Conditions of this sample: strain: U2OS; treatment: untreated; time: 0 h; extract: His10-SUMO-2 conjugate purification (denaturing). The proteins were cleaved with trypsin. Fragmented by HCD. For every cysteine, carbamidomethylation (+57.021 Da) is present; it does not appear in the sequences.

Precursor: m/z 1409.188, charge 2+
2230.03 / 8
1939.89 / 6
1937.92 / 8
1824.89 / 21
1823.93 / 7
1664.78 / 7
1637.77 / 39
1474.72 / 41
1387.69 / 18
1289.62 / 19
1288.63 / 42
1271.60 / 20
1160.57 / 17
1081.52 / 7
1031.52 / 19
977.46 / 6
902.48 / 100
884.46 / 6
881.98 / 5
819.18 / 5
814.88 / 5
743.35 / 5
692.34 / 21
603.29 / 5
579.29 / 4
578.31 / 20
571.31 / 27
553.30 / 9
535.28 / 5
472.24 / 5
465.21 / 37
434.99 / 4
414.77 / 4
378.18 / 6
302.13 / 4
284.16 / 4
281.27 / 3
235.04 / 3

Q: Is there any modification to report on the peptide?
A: The answer is no.

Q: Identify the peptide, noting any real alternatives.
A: STITSVYQNSVYSVQEEPLNLSCAK (prob. 0.99)

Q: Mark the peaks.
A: 902.48 y8, 1288.63 y11, 1474.72 y13, 1637.77 y14, 465.21 y4, 571.31 b6-18, 692.34 y6, 1271.60 y11-17, 1031.52 y9, 1387.69 y12, 1160.57 y10, 1937.92 y17, 1081.52 b10, 884.46 y8-18, 977.46 b9-17, 378.18 y3, 472.24 b5-18, 284.16 b3-18

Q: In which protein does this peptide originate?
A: Zinc finger E-box-binding homeobox 1 (ZEB1, P37275), residues 750 to 774.